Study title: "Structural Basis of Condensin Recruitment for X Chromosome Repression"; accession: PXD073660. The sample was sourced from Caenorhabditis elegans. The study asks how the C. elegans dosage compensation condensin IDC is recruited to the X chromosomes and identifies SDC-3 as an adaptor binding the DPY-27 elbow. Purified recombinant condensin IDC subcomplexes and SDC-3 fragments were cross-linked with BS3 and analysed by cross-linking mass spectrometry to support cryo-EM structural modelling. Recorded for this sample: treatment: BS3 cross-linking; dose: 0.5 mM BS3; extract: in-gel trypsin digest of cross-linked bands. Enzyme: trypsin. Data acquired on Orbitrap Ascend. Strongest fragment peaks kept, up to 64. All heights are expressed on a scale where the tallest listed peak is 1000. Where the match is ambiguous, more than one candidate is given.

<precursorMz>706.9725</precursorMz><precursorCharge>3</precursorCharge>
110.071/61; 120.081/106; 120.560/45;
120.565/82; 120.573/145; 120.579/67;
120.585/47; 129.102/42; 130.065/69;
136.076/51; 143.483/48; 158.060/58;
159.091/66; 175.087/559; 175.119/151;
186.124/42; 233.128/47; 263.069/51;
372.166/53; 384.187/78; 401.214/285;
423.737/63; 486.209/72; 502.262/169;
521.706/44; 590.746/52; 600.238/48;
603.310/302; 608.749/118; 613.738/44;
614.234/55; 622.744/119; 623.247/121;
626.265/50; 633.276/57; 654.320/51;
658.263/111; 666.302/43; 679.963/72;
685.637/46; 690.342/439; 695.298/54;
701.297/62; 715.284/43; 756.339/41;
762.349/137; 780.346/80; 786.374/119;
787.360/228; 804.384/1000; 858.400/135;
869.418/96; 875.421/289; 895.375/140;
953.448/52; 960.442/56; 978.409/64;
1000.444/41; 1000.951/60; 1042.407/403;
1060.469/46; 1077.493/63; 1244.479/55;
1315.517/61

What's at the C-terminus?
Arginine, i.e. R.

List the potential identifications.
SFHNFFDM(+15.99)W(+15.99)ANSTTPER
P(correct): 90%
Close rivals: none

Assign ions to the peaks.
110.071 is Imm-H, 120.081 is Imm-F, 159.091 is Imm-W, 175.119 is y1, 263.069 is internal DM(+15.99), 372.166 is b3, 384.187 is y3-NH3, 401.214 is y3, 486.209 is b4, 502.262 is y4, 521.706 is b8^2+, 603.310 is y5, 613.738 is b9-H2O^2+, 614.234 is b9-NH3^2+, 622.744 is b9^2+, 623.247 is b9^2+ 13C, 633.276 is b5, 658.263 is b10^2+, 685.637 is p-CH4SO^3+, 690.342 is y6, 701.297 is p-NH3^3+, 715.284 is b11^2+, 780.346 is b6, 786.374 is y7-H2O, 787.360 is y7-NH3, 804.384 is y7, 858.400 is y8-NH3, 875.421 is y8, 895.375 is b7, 978.409 is b8-CH4SO, 1042.407 is b8, 1060.469 is y9-NH3, 1077.493 is y9, 1244.479 is b9, 1315.517 is b10

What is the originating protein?
Condensin complex subunit capg-1 (capg-1, G5EFJ4), residues 893 to 909.

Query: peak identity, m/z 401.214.
mz=401.214; ion=y3; description=the last 3 residues (PER), charge 1+